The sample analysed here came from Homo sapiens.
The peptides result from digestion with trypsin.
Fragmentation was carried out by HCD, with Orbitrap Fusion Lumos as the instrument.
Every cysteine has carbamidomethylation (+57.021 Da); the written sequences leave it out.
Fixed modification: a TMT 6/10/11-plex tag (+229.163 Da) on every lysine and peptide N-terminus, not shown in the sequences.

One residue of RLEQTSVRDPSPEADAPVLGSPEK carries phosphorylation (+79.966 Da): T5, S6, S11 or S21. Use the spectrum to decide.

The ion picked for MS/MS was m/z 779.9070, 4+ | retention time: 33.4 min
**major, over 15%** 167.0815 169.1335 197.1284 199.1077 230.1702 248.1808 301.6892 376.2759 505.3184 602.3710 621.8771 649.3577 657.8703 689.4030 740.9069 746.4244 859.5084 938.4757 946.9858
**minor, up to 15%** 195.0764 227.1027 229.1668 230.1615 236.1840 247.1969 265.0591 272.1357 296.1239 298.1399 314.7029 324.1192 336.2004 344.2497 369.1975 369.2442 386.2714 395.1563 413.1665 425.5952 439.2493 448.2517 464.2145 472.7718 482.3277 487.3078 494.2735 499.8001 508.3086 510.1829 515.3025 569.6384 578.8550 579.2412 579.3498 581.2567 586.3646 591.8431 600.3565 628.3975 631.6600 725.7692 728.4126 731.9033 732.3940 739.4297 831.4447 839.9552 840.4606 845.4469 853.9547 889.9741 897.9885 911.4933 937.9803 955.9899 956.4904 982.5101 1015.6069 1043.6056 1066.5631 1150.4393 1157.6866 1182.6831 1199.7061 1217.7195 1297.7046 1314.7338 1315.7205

b8++ at 600.3565, b9++ at 657.8703 and b7 at 1043.6056: consistent with S11, not with S6. The fragment evidence, b8++ at 600.3565, b9++ at 657.8703 and b7 at 1043.6056, agrees with S11 but not with T5. The evidence from y4 at 689.4030, y5 at 746.4244 and y6 at 859.5084 fits S11 and not S21. Localized to S11: RLEQTSVRDPS(ph)PEADAPVLGSPEK.

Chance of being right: 0.99
Assignments: 376.2759 (y1); 505.3184 (y2); 602.3710 (y3); 301.6892 (y3++); 689.4030 (y4); 746.4244 (y5); 859.5084 (y6); 386.2714 (b1); 628.3975 (b3); 314.7029 (b3++); 472.7718 (b6++); 1043.6056 (b7); 1199.7061 (b8); 600.3565 (b8++); 1314.7338 (b9); 657.8703 (b9++); 487.3078 (y2-H2O); 336.2004 (y4-H2O++); 728.4126 (y5-H2O); 482.3277 (b2-NH3); 739.4297 (b4-NH3); 1182.6831 (b8-NH3); 591.8431 (b8-NH3++); 1297.7046 (b9-NH3); 649.3577 (b9-NH3++); 740.9069 (b11-H3PO4++); 853.9547 (b13-H3PO4++); 946.9858 (b15-H3PO4++); 982.5101 (b16-H3PO4++); 1015.6069 (a7); 169.1335 (PV-CO internal); 197.1284 (PV internal); 199.1077 (PE-CO internal); 227.1027 (PE internal); 265.0591 (PS(ph) internal); 272.1357 (RD internal); 298.1399 (PEA internal); 413.1665 (PEAD internal); 581.2567 (PEADAP internal); 230.1702 (tag ion)